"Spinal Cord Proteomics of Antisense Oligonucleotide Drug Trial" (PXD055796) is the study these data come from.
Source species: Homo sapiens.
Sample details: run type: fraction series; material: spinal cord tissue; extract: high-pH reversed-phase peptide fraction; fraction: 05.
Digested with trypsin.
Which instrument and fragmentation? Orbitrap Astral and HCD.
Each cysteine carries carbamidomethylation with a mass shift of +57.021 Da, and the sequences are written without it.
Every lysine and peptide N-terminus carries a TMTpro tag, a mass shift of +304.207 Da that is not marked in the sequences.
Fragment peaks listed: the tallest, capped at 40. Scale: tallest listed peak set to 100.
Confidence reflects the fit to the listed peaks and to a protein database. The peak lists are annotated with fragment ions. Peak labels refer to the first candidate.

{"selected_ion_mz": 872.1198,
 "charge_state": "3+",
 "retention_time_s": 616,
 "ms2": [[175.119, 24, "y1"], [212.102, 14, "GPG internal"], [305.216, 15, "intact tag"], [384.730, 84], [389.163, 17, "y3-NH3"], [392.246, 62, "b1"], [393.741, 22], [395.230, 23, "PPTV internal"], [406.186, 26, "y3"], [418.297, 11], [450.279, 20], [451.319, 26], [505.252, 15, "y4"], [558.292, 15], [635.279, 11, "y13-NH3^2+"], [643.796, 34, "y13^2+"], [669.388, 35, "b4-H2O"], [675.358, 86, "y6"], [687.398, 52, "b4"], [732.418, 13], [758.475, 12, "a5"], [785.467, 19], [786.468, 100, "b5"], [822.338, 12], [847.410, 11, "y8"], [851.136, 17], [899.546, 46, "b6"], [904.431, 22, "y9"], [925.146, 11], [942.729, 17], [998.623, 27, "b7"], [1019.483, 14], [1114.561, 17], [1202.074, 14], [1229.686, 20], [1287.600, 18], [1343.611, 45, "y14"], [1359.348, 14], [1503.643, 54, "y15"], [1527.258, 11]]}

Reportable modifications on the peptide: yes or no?
No, none to report.

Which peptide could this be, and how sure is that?
SPPTVLVICGPGNNGGDGLVCAR, 99%

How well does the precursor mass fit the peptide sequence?
Calculated m/z 872.1182 implies an error of +1.8 ppm.

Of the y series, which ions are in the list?
y1, y3, y4, y6, y8, y9, y13, y14 and y15.